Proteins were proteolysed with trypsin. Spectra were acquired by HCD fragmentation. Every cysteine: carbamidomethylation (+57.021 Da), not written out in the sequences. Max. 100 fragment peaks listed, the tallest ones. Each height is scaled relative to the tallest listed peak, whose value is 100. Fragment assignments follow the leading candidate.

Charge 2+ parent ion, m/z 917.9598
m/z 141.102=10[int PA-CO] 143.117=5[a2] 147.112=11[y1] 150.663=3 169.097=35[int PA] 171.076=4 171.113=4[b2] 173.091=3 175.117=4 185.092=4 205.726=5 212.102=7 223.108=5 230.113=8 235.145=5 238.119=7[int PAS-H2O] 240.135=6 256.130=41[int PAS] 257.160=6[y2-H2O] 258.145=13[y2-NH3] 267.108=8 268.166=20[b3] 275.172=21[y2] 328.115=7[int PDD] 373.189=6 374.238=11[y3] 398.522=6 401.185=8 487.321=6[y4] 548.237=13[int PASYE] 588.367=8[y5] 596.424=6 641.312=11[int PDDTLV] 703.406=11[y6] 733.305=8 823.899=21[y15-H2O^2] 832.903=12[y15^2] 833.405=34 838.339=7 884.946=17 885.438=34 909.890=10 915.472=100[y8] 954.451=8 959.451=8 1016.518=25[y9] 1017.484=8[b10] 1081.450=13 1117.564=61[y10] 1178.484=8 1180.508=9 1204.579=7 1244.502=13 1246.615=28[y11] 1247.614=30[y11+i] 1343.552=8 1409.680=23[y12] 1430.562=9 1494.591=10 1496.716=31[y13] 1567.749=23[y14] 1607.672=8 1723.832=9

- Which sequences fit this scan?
  GLPASYETTPDDTLVQK
Conf.: 99%
Also possible: none

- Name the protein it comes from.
  Outer membrane protein beta-barrel domain-containing protein (Bd3019, Q6MIX6, Bdellovibrio bacteriovorus), residues 99 to 115.

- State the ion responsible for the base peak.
  m/z 915.472 corresponds to y8, i.e. the last 8 residues (PDDTLVQK), charge 1+.

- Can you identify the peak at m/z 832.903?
  m/z 832.903 represents y15^2, namely the last 15 residues (PASYETTPDDTLVQK), charge 2+.